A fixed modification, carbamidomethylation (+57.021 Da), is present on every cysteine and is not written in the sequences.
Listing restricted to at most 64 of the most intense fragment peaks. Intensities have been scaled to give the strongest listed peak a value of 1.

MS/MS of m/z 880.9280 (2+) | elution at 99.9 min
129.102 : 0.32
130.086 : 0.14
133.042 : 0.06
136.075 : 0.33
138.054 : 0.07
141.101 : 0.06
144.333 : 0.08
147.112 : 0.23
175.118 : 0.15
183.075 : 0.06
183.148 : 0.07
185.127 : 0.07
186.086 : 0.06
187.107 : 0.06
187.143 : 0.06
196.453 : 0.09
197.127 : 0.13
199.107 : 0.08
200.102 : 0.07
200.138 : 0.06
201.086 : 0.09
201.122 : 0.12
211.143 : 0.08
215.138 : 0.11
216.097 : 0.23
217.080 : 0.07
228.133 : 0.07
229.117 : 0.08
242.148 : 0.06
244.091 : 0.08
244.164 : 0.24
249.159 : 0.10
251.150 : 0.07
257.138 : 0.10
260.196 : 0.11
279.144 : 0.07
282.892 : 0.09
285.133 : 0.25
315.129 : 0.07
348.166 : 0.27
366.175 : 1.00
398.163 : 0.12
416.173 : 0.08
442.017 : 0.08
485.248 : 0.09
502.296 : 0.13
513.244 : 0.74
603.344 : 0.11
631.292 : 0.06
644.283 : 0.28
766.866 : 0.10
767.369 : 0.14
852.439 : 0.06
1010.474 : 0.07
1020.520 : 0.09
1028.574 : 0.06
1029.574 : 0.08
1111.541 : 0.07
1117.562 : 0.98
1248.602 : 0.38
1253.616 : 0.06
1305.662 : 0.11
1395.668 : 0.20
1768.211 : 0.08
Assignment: DIHFMPCSGLTGANLK
Reliability: 0.99
Also possible: none close
Chemical formula: C76H121N21O23S2
Calculated mass: 1759.8386 Da
Mass error: +1.6 ppm
Share of listed intensity explained: 66%
Observed mass: 1759.841 Da
Fragment annotation: 129.102 is y1-H2O, 130.086 is y1-NH3, 133.042 is Imm-C(cam), 147.112 is y1, 186.086 is AN internal, 187.143 is LT-CO internal, 197.127 is LT-H2O internal, 200.138 is NL-CO internal, 201.122 is a2, 215.138 is LT internal, 228.133 is NL internal, 229.117 is b2, 251.150 is IH internal, 257.138 is HF-CO internal, 260.196 is y2, 285.133 is HF internal, 348.166 is b3-H2O, 366.175 is b3, 416.173 is HFM internal, 485.248 is a4, 502.296 is y5, 513.244 is b4, 603.344 is y6, 644.283 is b5, 766.866 is y14²⁺, 767.369 is y14²⁺ 13C, 1117.562 is y11, 1248.602 is y12, 1395.668 is y13

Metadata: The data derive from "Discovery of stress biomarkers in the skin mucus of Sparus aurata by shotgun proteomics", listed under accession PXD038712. Species sampled: Sparus aurata. Recorded for this sample: material: skin mucus; treatment: hypoxia. For digestion, trypsin was used. Run on Q Exactive.